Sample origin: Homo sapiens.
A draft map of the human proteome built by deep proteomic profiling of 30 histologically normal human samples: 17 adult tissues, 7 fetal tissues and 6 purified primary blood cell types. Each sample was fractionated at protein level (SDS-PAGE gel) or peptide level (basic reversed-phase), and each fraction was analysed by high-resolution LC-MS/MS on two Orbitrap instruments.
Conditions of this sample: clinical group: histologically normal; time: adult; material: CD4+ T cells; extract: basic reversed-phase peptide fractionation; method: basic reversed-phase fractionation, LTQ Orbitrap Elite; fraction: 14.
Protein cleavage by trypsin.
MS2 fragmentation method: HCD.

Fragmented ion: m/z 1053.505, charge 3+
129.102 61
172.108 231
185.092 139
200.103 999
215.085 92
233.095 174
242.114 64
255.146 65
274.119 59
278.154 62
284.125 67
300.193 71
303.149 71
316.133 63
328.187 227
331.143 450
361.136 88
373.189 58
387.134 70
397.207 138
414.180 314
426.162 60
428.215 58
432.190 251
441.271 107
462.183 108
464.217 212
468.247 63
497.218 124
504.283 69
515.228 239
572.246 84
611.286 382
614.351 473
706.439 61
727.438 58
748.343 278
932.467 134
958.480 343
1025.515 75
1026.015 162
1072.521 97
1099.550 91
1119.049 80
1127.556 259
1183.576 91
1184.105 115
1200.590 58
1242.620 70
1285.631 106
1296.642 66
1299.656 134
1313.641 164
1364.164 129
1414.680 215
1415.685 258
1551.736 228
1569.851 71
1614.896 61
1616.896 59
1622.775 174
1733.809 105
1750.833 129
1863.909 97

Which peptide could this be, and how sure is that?
(carb)-GVMTTGSDIGFSVIQAHDVQNPLHFGEMK
Assignment confidence: 99%
Other possibilities: -

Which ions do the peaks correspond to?
129.102 -> y1-H2O; 172.108 -> a2; 200.103 -> b2; 215.085 -> int(MT-H2O); 233.095 -> int(MT); 278.154 -> y2; 300.193 -> int(SVI); 303.149 -> a3; 331.143 -> b3; 361.136 -> int(TGSD); 414.180 -> b4-H2O; 432.190 -> b4; 464.217 -> y4; 515.228 -> b5-H2O; 572.246 -> b6-H2O; 611.286 -> y5; 748.343 -> y6; 932.467 -> y16^2; 958.480 -> y8; 1025.515 -> y18^2; 1026.015 -> y18^2 M+1; 1072.521 -> y9; 1119.049 -> y20-NH3^2; 1127.556 -> y20^2; 1184.105 -> y21^2; 1200.590 -> y10; 1299.656 -> y11; 1313.641 -> y24^2; 1364.164 -> y25^2; 1414.680 -> y12; 1415.685 -> y12 M+1; 1551.736 -> y13; 1622.775 -> y14; 1733.809 -> y15-NH3; 1750.833 -> y15; 1863.909 -> y16